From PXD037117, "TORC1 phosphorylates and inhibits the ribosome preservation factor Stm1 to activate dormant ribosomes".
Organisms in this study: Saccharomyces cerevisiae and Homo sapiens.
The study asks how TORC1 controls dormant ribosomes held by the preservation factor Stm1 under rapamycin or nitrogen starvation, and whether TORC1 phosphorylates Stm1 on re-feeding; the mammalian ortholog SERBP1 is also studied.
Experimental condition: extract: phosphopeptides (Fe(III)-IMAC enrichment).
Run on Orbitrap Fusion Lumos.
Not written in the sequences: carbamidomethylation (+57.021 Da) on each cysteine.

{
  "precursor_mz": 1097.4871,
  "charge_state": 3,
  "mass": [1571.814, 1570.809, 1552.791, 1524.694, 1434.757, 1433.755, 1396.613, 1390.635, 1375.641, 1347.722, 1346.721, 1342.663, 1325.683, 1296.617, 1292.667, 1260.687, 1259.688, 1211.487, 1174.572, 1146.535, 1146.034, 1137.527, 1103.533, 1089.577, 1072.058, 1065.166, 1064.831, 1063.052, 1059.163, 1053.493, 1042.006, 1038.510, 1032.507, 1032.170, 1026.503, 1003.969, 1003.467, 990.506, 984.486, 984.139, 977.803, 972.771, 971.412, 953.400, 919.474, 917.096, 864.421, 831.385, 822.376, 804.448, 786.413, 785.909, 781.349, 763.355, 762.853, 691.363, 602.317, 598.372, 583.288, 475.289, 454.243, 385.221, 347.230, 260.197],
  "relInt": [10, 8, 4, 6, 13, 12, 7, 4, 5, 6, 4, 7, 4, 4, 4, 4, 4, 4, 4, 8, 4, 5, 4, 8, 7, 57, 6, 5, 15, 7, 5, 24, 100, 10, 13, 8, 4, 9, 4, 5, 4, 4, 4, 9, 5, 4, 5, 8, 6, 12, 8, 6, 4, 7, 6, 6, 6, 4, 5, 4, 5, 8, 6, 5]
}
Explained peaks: {"y2+": 260.197, "y3+": 347.230, "b3+": 385.221, "b4-H3PO4+": 454.243, "y4+": 475.289, "b5-H3PO4+": 583.288, "y6+": 691.363, "y15++": 785.909, "y15++ M+1": 786.413, "y7+": 804.448, "y8+": 919.474, "y9+": 990.506, "y20-NH3++": 1063.052, "precursor-H3PO4+++": 1064.831, "y10+": 1089.577, "y12+": 1259.688, "y12+ M+1": 1260.687, "y13+": 1346.721, "y13+ M+1": 1347.722, "y14+": 1433.755, "y14+ M+1": 1434.757, "y15-H2O+": 1552.791, "y15+": 1570.809, "y15+ M+1": 1571.814}
Possible peptides:
  RVES[Phospho]EES[Phospho]GDEEGKKHSSGIVADLSEQSLK | 0.75
  RVES[Phospho]EESGDEEGKKHS[Phospho]SGIVADLSEQSLK | 0.15